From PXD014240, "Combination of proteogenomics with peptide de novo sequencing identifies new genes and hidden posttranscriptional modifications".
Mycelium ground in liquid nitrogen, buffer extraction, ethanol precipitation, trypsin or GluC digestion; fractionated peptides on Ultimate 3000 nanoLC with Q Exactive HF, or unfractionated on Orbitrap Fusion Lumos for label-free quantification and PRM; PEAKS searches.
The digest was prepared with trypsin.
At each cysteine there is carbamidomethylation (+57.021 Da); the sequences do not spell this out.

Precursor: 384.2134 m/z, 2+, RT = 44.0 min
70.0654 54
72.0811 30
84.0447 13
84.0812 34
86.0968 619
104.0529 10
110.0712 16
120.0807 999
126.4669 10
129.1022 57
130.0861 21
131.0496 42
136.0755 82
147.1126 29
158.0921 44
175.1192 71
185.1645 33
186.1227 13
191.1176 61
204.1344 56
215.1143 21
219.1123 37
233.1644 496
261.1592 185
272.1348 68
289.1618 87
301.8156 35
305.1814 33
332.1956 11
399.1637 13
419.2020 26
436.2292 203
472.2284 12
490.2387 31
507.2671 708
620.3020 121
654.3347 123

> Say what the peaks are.
y1 = 175.1192, y3 = 289.1618, y4 = 436.2292, y5 = 507.2671, y6 = 654.3347, b2 = 261.1592, b3 = 332.1956, y1-NH3 = 158.0921, y2-NH3 = 215.1143, y3-NH3 = 272.1348, y4-NH3 = 419.2020, y5-NH3 = 490.2387, a2 = 233.1644, FA-CO internal = 191.1176, FA internal = 219.1123, imm L/I = 86.0968, imm F = 120.0807

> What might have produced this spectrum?
- LFAFGGR 99%